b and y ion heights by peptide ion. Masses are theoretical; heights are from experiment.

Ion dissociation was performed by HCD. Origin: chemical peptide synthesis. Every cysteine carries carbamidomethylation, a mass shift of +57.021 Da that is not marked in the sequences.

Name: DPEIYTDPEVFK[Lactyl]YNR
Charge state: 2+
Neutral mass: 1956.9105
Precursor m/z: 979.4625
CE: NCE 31
175.1190: 62 = y1
213.0870: 205 = b2
289.1619: 33 = y2
342.1296: 999 = b3
452.2252: 70 = y3
455.2137: 231 = b4
562.7904: 17 = y8²⁺
618.2770: 89 = b5
652.3413: 44 = y4
670.8277: 4 = y10²⁺
719.3246: 19 = b6
752.3594: 1 = y11²⁺
753.8536: 3 = b12²⁺
799.4097: 93 = y5
834.3516: 22 = b7
898.4781: 68 = y6
931.4044: 2 = b8
1027.5208: 14 = y7
1060.4469: 5 = b9
1124.5735: 627 = y8
1159.5154: 5 = b10
1239.6005: 100 = y9
1340.6481: 138 = y10
1503.7114: 212 = y11
1506.6998: 1 = b12
1616.7955: 23 = y12
END

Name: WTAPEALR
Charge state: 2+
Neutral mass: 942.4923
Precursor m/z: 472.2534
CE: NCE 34
175.1190: 269 = y1
288.1343: 75 = b2
288.2030: 51 = y2
293.1714: 364 = y5²⁺
328.6899: 16 = y6²⁺
359.2401: 290 = y3
488.2827: 162 = y4
585.3355: 999 = y5
656.3726: 909 = y6
757.4203: 660 = y7
END

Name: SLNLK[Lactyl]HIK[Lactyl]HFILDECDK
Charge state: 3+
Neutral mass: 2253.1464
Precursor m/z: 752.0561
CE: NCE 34
147.1128: 539 = y1
201.1234: 999 = b2
262.1397: 340 = y2
315.1663: 677 = b3
383.2163: 88 = b6²⁺
428.2504: 374 = b4
608.3458: 549 = b9²⁺
628.3665: 75 = b5
681.8801: 359 = b10²⁺
738.4221: 218 = b11²⁺
765.4254: 233 = b6
852.4776: 125 = b13²⁺
878.5094: 542 = b7
1078.6255: 395 = b8
1215.6844: 175 = b9
END

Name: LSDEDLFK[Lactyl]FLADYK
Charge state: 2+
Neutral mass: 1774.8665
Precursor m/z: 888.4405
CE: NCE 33
147.1128: 453 = y1
201.1234: 299 = b2
310.1761: 953 = y2
316.1503: 242 = b3
425.2031: 442 = y3
445.1929: 132 = b4
496.2402: 672 = y4
560.2198: 365 = b5
609.3243: 546 = y5
673.3039: 49 = b6
756.3926: 977 = y6
820.3723: 150 = b7
956.5088: 859 = y7
1020.4884: 72 = b8
1103.5771: 999 = y8
1216.6613: 321 = y9
1331.6882: 387 = y10
1460.7307: 107 = y11
1575.7577: 181 = y12
1662.7898: 65 = y13
END

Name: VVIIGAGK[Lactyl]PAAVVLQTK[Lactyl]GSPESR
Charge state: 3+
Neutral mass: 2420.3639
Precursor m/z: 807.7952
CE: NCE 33
175.1190: 132 = y1
199.1441: 638 = b2
262.1510: 247 = y2
312.2282: 530 = b3
391.1936: 16 = y3
405.7578: 19 = b8²⁺
416.7116: 31 = y7²⁺
425.3122: 84 = b4
467.2354: 40 = y8²⁺
482.3337: 46 = b5
488.2463: 595 = y4
489.8028: 46 = b10²⁺
525.3213: 54 = b11²⁺
531.2647: 18 = y9²⁺
553.3708: 91 = b6
574.8555: 36 = b12²⁺
575.2784: 223 = y5
610.3923: 32 = b7
632.2998: 999 = y6
806.4387: 39 = y15²⁺
810.5084: 292 = b8
832.4159: 394 = y7
933.4636: 690 = y8
978.5983: 42 = b10
1049.6354: 171 = b11
1061.5222: 571 = y9
1148.7037: 93 = b12
1174.6062: 549 = y10
1247.7722: 25 = b13
1273.6747: 329 = y11
1372.7430: 136 = y12
1443.7802: 62 = y13
1514.8173: 21 = y14
1611.8701: 267 = y15
END

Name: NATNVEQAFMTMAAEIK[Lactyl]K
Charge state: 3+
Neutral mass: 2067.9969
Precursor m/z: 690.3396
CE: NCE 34
147.1128: 365 = y1
186.0873: 262 = b2
287.1350: 114 = b3
347.2289: 999 = y2
401.1779: 60 = b4
460.3130: 437 = y3
500.2463: 279 = b5
589.3555: 324 = y4
629.2889: 121 = b6
660.3926: 756 = y5
731.4298: 945 = y6
757.3475: 83 = b7
828.3846: 479 = b8
862.4703: 495 = y7
963.5179: 646 = y8
975.4531: 131 = b9
1094.5585: 276 = y9
1106.4935: 79 = b10
1207.5413: 90 = b11
1241.6268: 87 = y10
1312.6639: 64 = y11
END

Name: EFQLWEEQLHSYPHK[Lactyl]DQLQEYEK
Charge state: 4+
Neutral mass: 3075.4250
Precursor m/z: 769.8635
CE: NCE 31
147.1128: 894 = y1
276.1554: 257 = y2
277.1183: 230 = b2
405.1768: 353 = b3
405.2056: 40 = y6²⁺
439.2187: 152 = y3
469.2349: 86 = y7²⁺
518.2609: 55 = b4
568.2613: 83 = y4
695.3359: 115 = y10²⁺
743.8622: 347 = y11²⁺
791.7047: 331 = y18³⁺
809.4039: 190 = y6
825.3939: 75 = y12²⁺
837.0643: 31 = b19³⁺
853.7311: 999 = y19³⁺
868.9099: 195 = y13²⁺
937.4394: 673 = y14²⁺
977.4471: 82 = b22³⁺
993.9814: 282 = y15²⁺
1052.4895: 319 = y8
1058.0107: 86 = y16²⁺
1122.5320: 415 = y17²⁺
1134.5215: 36 = b17²⁺
1187.0533: 165 = y18²⁺
1252.6056: 275 = y9
1280.0930: 225 = y19²⁺
1340.6270: 19 = b10
1389.6644: 24 = y10
1486.7173: 124 = y11
END

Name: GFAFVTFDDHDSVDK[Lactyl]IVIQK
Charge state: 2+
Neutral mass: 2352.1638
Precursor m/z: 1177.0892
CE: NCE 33
147.1128: 139 = y1
205.0972: 482 = b2
275.1714: 327 = y2
276.1343: 999 = b3
388.2554: 432 = y3
423.2027: 284 = b4
487.3239: 270 = y4
522.2711: 107 = b5
600.4079: 77 = y5
623.3188: 69 = b6
677.3723: 20 = y11²⁺
734.8857: 20 = y12²⁺
800.5240: 122 = y6
865.9334: 35 = y14²⁺
877.3889: 37 = b15²⁺
915.5510: 76 = y7
916.4573: 54 = y15²⁺
983.4651: 25 = b17²⁺
1000.4411: 20 = b9
1014.6194: 33 = y8
1039.5256: 20 = y17²⁺
1040.0071: 23 = b18²⁺
1101.6514: 93 = y9
1137.5000: 54 = b10
1216.6783: 78 = y10
1252.5270: 92 = b11
1339.5590: 67 = b12
1353.7373: 77 = y11
1438.6273: 93 = b13
1468.7642: 63 = y12
1553.6543: 254 = b14
1583.7911: 60 = y13
1730.8595: 57 = y14
1753.7704: 124 = b15
1831.9072: 95 = y15
1866.8545: 93 = b16
1965.9229: 46 = b17
END

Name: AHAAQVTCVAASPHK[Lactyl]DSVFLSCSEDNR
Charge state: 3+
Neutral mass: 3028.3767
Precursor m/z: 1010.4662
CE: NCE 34
175.1190: 186 = y1
209.1033: 999 = b2
280.1404: 538 = b3
289.1619: 349 = y2
351.1775: 249 = b4
479.2361: 167 = b5
578.3045: 160 = b6
931.9205: 85 = y15²⁺
END